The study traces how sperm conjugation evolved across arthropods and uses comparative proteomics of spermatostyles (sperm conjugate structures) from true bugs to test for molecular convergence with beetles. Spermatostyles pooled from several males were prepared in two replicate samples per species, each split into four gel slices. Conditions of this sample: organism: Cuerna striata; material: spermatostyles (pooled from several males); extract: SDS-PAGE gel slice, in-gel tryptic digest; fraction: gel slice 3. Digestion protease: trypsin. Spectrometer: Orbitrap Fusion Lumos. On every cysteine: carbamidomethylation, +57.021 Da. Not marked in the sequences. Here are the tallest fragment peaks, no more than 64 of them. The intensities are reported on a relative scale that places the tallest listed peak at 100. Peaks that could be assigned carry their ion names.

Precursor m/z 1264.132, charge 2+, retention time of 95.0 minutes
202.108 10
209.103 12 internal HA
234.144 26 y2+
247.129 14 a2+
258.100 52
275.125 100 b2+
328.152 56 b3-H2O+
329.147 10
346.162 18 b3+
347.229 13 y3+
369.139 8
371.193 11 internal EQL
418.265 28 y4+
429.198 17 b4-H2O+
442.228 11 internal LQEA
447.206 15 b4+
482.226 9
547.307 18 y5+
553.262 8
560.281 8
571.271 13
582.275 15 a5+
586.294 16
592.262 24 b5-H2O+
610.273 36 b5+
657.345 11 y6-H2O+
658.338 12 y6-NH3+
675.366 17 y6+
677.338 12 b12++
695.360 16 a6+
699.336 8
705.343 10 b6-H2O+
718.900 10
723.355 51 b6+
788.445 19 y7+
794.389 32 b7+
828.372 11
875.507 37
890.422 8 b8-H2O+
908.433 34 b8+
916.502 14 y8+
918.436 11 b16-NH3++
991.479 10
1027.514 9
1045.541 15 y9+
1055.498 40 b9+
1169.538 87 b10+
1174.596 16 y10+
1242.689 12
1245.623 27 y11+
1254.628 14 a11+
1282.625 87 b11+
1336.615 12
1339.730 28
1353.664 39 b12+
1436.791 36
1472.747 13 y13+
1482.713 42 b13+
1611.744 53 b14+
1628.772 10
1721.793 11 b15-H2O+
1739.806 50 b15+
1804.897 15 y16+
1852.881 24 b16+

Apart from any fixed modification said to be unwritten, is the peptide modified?
None.

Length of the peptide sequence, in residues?
22 residues in total.

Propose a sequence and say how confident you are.
HHATYIANFNIAEEQLQEAISK
Conf.: confident

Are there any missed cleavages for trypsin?
None.

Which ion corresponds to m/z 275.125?
m/z 275.125 is assigned as b2+, that is, the first 2 residues (HH), charge 1+.